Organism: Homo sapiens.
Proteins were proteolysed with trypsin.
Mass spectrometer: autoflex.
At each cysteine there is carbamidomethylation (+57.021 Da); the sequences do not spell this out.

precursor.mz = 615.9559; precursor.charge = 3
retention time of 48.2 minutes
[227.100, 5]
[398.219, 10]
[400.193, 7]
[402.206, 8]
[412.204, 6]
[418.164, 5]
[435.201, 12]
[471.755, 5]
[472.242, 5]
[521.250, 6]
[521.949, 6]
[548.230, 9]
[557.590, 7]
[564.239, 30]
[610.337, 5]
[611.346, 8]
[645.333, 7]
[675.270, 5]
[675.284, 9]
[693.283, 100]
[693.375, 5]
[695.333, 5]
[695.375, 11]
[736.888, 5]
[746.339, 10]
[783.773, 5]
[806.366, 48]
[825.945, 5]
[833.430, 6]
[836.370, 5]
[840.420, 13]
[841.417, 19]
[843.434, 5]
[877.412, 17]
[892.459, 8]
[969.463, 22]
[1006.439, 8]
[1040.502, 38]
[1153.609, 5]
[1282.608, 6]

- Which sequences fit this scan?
  * YVHPLTEEAIEEMER, 0.99

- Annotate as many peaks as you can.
  b3 (400.193); y3 (435.201); y4 (564.239); b5 (610.337); y5-H2O (675.270); y5 (693.283); b6-H2O (693.375); y6 (806.366); b14(2+) (836.370); b7 (840.420); y7 (877.412); b8 (969.463); y8 (1006.439); b9 (1040.502); b10 (1153.609); b11 (1282.608)

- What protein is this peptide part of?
  Ferrochelatase, mitochondrial (FECH, P22830), residues 165 to 179.

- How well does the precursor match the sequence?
  The expected m/z is 615.9611, making the error -8.4 ppm.

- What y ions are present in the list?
  y3, y4, y5, y6, y7 and y8.